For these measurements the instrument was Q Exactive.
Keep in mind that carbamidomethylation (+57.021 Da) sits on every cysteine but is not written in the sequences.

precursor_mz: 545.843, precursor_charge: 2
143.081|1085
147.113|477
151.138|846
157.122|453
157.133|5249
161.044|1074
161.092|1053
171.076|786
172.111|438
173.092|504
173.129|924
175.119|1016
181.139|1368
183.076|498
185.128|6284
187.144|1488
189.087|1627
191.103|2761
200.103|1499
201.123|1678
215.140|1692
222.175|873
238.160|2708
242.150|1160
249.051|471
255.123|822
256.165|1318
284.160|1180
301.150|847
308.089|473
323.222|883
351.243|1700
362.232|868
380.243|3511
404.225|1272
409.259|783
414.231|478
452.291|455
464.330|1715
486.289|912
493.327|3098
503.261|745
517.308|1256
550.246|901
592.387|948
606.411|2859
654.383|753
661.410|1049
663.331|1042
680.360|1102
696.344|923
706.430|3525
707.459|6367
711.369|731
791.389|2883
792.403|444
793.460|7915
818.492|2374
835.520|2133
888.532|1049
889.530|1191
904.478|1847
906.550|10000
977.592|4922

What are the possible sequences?
IAAQTLLGTAK[Label:2H(4)]
Probability correct: 99%
Next best: none

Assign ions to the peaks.
151.14 (y1) | 222.18 (y2) | 323.22 (y3) | 380.24 (y4) | 493.33 (y5) | 606.41 (y6) | 707.46 (y7) | 835.52 (y8) | 906.55 (y9) | 977.59 (y10) | 185.13 (b2) | 256.17 (b3) | 362.23 (y4-H2O) | 818.49 (y8-NH3) | 409.26 (y8-H2O^2) | 889.53 (y9-NH3) | 157.13 (a2) | 143.08 (internal-AA) | 172.11 (internal-AQ-CO) | 173.09 (internal-TA) | 187.14 (internal-TL-CO) | 200.10 (internal-AQ) | 215.14 (internal-TL) | 301.15 (internal-AQT) | 414.23 (internal-AQTL)

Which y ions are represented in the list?
y1, y2, y3, y4, y5, y6, y7, y8, y9 and y10.

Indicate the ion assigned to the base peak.
m/z 906.550 is y9: the last 9 residues (AQTLLGTAK), charge 1+.

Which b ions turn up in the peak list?
b2 and b3.